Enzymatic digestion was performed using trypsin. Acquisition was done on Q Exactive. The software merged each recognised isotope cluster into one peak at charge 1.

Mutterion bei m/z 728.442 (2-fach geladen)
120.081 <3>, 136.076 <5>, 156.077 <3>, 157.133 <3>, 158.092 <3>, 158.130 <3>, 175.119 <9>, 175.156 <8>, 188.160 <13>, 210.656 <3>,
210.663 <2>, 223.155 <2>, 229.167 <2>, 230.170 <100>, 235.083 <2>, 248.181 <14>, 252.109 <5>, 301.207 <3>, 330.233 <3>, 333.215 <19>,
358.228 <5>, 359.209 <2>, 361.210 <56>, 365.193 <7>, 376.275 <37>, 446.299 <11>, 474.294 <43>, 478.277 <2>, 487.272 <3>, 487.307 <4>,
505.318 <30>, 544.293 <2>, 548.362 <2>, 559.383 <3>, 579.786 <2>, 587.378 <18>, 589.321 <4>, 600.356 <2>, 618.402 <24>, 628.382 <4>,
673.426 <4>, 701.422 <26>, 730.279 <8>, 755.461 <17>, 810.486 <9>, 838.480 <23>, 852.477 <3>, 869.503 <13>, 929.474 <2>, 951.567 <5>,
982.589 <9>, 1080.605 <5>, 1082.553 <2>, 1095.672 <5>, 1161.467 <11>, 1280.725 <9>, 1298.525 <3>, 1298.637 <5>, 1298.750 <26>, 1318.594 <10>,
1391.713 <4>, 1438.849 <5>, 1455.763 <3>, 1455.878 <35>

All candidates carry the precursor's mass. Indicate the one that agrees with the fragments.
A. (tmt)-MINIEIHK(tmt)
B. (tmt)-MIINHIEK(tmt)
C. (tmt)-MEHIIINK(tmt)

Option B, (tmt)-MIINHIEK(tmt). Matched ions (b and y): 8 for A, 14 for B and 4 for C.

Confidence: 0.99
Ion assignments: 230.170 cleaved tag | 252.109 int. NH | 333.215 a1+ | 361.210 b1+ | 365.193 int. INH | 376.275 y1+ | 446.299 a2+ | 474.294 b2+ | 478.277 int. IINH | 487.307 y2-H2O+ | 505.318 y2+ | 559.383 a3+ | 587.378 b3+ | 618.402 y3+ | 673.426 a4+ | 701.422 b4+ | 755.461 y4+ | 810.486 a5+ | 838.480 b5+ | 852.477 y5-NH3+ | 869.503 y5+ | 951.567 b6+ | 982.589 y6+ | 1080.605 b7+ | 1095.672 y7+ | 1455.878 precursor+